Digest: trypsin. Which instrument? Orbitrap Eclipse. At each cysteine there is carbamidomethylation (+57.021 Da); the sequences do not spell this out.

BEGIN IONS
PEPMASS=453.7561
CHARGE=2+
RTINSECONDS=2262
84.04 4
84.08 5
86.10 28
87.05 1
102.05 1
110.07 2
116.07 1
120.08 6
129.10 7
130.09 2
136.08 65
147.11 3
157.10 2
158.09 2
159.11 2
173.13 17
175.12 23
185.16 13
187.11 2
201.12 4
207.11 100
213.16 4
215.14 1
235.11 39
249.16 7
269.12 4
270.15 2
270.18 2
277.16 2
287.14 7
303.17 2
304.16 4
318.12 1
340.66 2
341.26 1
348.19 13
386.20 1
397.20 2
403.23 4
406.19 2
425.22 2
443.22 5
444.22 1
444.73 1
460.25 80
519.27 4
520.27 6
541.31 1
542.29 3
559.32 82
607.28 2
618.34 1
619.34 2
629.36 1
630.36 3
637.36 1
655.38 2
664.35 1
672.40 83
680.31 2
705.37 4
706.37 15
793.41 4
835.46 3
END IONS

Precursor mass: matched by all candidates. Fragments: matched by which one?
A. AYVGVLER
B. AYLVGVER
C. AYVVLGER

Option: B; peptide: AYLVGVER. Matching b and y ions: 5 for A, 9 for B and 5 for C.

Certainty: very high
Ions assigned: 84.04: imm E-H2O; 86.10: imm L/I; 102.05: imm E; 129.10: internal-VG-CO; 136.08: imm Y; 157.10: internal-VG; 158.09: y1-NH3; 175.12: y1; 185.16: internal-LV-CO; 207.11: a2; 213.16: internal-LV; 235.11: b2; 249.16: internal-YL-CO; 270.18: internal-LVG; 277.16: internal-YL; 287.14: y2-NH3; 304.16: y2; 348.19: b3; 386.20: y3-NH3; 403.23: y3; 443.22: y4-NH3; 460.25: y4; 541.31: y5-H2O; 542.29: y5-NH3; 559.32: y5; 655.38: y6-NH3; 672.40: y6; 835.46: y7